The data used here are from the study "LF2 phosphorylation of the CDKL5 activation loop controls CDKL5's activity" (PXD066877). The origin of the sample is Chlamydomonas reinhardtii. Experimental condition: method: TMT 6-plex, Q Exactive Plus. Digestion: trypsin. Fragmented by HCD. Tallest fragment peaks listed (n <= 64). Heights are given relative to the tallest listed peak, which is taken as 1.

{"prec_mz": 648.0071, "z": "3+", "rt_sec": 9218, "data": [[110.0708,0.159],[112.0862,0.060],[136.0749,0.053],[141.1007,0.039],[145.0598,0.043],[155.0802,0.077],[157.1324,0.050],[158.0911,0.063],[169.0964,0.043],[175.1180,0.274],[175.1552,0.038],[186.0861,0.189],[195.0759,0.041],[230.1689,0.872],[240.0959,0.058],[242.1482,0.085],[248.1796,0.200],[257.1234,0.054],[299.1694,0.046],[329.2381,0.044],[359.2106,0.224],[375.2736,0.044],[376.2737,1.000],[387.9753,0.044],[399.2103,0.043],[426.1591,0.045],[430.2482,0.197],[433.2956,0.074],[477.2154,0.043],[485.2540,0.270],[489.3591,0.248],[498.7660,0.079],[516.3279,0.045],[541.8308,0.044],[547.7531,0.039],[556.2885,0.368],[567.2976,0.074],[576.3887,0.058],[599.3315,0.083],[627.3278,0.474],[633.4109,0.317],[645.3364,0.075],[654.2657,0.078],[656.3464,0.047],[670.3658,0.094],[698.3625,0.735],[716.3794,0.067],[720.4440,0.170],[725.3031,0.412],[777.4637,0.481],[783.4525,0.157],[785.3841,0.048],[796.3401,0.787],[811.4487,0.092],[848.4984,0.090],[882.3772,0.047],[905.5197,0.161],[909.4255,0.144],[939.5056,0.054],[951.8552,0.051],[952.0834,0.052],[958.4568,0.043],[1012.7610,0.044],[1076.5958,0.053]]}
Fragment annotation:
m/z 145.0598: int GS
m/z 158.0911: int QG-CO
m/z 186.0861: int QG
m/z 230.1689: cleaved tag
m/z 242.1482: int LQ
m/z 257.1234: int QGA
m/z 299.1694: int LQG
m/z 359.2106: b1
m/z 376.2737: y1
m/z 485.2540: b3-H3PO4
m/z 489.3591: y2
m/z 556.2885: b4-H3PO4
m/z 576.3887: y3
m/z 627.3278: b5-H3PO4
m/z 633.4109: y4
m/z 654.2657: b4
m/z 698.3625: b6-H3PO4
m/z 720.4440: y5
m/z 725.3031: b5
m/z 777.4637: y6
m/z 796.3401: b6
m/z 811.4487: b7-H3PO4
m/z 848.4984: y7
m/z 905.5197: y8
m/z 909.4255: b7
m/z 939.5056: b8-H3PO4
Putative IDs: {"(tmt)-EGS(ph)AAALQGAGSGSIK(tmt)": "confident, 99%"}
Modifications: a TMT 6/10/11-plex tag on the N-terminus, phosphorylation on S3 and a TMT 6/10/11-plex tag on K16
Calculated monoisotopic mass: 1940.9974 Da
Matched intensity: 73%
Bonds covered: 13 of 15
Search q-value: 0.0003
Species: Chlamydomonas reinhardtii
Neutral mass: 1940.999 Da
Order taken from the database: G2-A4